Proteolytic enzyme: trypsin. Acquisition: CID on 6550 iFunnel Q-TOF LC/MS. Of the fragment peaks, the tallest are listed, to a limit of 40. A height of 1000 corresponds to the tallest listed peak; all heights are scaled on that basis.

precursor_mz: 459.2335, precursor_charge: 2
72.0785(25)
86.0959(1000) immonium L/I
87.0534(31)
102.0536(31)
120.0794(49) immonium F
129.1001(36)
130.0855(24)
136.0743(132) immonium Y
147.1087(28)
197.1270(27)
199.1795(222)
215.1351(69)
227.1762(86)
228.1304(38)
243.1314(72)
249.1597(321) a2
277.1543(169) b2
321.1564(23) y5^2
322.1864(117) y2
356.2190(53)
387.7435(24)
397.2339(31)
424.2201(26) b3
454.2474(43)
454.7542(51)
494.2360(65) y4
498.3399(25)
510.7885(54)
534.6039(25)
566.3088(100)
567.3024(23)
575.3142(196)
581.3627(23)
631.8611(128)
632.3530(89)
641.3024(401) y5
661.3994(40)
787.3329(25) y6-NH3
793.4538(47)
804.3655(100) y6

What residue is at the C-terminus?
Arginine, i.e. R.

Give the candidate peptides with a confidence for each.
IYFGDFR (prob. 0.90)

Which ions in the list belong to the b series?
b2 and b3.